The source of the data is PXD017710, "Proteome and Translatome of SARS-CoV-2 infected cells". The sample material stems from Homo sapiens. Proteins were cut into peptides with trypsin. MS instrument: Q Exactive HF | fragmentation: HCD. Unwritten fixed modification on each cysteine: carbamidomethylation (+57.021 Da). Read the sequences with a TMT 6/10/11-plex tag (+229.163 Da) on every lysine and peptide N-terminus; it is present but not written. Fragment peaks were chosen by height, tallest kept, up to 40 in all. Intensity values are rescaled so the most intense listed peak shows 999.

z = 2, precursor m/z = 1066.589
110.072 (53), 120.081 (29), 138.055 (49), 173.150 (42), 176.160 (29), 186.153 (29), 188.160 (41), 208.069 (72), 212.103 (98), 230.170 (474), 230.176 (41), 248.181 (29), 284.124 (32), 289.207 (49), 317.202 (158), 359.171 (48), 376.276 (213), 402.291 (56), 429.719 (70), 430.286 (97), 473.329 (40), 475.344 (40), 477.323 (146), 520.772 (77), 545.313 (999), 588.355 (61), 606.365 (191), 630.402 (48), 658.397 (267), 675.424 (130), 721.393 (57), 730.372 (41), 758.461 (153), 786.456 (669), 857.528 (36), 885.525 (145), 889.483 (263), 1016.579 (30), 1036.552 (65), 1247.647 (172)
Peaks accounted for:
m/z 376.276: y1
m/z 477.323: y2
m/z 606.365: y3
m/z 721.393: y4
m/z 889.483: y6
m/z 1036.552: y7
m/z 1247.647: y9
m/z 317.202: b1
m/z 430.286: b2
m/z 545.313: b3
m/z 658.397: b4
m/z 786.456: b5
m/z 885.525: b6
m/z 588.355: y3-H2O
m/z 289.207: a1
m/z 402.291: a2
m/z 630.402: a4
m/z 758.461: a5
m/z 857.528: a6
m/z 212.103: PN internal
m/z 284.124: PAD internal
m/z 359.171: PNF internal
m/z 120.081: F immonium
m/z 230.170: whole tag
Shortlist: {"SLDIQVPNFPADETK": "confident, 99%"}
PTMs: only the fixed ones; Chemical formula: C90[13C]8H156N20[15N]2O30; Calculated monoisotopic mass: 2131.1567 Da; Bond coverage: 12 of 14; Protein: Glutamine--tRNA ligase (QARS1, P47897); Location: 587-601; Order not fixed by the main ion series: P7-N8, P10-A11